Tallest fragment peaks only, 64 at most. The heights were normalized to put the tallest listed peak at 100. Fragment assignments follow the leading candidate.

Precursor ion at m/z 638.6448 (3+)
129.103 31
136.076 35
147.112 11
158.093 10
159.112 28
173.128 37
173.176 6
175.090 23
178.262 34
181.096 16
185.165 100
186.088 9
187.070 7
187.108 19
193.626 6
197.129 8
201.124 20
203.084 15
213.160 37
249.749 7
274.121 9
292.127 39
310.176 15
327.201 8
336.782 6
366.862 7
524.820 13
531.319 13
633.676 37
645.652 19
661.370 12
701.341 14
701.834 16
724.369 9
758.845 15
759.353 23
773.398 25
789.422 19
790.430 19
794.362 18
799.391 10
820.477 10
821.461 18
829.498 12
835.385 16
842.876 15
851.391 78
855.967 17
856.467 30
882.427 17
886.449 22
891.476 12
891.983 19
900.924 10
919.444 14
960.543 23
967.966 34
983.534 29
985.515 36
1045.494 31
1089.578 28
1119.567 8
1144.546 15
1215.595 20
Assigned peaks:
a2: 185.165
y14²⁺: 851.391
b2: 213.160
imm(Y): 136.076
y1-H2O: 129.103
y7: 1045.494
y12²⁺ isotope: 759.353
y9: 1215.595
y13²⁺: 794.362
y6: 882.427
y8: 1144.546
y2: 310.176
y14-NH3²⁺: 842.876
y12²⁺: 758.845
y11²⁺: 701.341
y1: 147.112
y15²⁺: 900.924
b3: 327.201
Suggested sequence: LVNADGEAVYC[Carbamidomethyl]KFHYK
Match probability: 0.99
Formula: C87H128N22O25S
Calculated mass: 1912.9142 Da
Precursor mass error: -0.8 ppm
Matched intensity: 37%
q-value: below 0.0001
Source protein: Catalase (Cat, P24270)
Organism: Mus musculus
Stretches of unproven order: G6-E7, C11-H14

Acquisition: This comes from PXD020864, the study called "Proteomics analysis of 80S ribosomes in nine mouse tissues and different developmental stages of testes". Sample from Mus musculus. Peptides were generated by digestion with trypsin. Tandem mass spectra were obtained on Orbitrap Fusion Lumos by means of HCD fragmentation.